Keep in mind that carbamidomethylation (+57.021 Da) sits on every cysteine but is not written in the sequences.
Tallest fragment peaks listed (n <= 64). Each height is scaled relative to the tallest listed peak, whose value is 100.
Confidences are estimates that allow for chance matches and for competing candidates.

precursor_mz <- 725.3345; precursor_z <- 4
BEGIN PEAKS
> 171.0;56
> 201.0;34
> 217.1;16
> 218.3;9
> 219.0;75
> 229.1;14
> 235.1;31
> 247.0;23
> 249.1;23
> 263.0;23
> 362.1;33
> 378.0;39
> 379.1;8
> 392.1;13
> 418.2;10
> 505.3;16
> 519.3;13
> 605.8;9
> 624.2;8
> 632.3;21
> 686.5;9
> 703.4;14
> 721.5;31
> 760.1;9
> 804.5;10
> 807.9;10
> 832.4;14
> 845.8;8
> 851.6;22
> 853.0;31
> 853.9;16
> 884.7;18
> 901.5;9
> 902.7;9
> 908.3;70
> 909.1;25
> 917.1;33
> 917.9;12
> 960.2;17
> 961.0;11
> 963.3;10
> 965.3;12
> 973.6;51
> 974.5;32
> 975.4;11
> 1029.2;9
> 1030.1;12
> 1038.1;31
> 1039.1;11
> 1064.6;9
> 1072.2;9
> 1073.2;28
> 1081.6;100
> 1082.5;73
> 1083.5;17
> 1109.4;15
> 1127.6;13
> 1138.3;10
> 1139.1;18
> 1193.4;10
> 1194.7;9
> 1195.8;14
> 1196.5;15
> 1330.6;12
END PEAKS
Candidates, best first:
* DMDFDISEIQNMEHFNYHIGTLTK - confident, 99%
Monoisotopic mass: 2897.3000 Da
Intensity explained: 37%
Backbone bonds with an ion: 13 of 23
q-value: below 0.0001
Protein: V-type ATPase 116kDa subunit family protein (HMPREF0389_01297, D6GT59)
Location: 146-169
Residues whose order the peaks leave open: D1-M2, N11-E13, F15-H18, G20-K24
Marked peaks:
- 219.0: a2
- 229.1: b2-H2O
- 247.0: b2
- 362.1: b3
- 519.3: y5
- 624.2: b5
- 632.3: y6
- 721.5: y18 3+ or y12-H2O 2+
- 853.0: y14 2+
- 917.1: y15 2+
- 973.6: y16 2+
- 1038.1: y17 2+
- 1081.6: y18 2+
- 1138.3: y19 2+
- 1193.4: y10
- 1195.8: y20 2+
- 1330.6: y11

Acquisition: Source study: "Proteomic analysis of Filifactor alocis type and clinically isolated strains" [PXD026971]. The material is from Filifactor alocis. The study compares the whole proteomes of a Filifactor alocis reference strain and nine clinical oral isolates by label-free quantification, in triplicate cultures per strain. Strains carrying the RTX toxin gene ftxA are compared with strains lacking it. Experimental condition: material: cells; medium: fastidious anaerobe agar; time: 3 days; extract: tryptic digest (PreOmics iST). Protease for the digest: trypsin. MS instrument: Orbitrap Fusion | fragmentation: HCD. Low-resolution MS/MS; allow 0.5 m/z on fragment masses.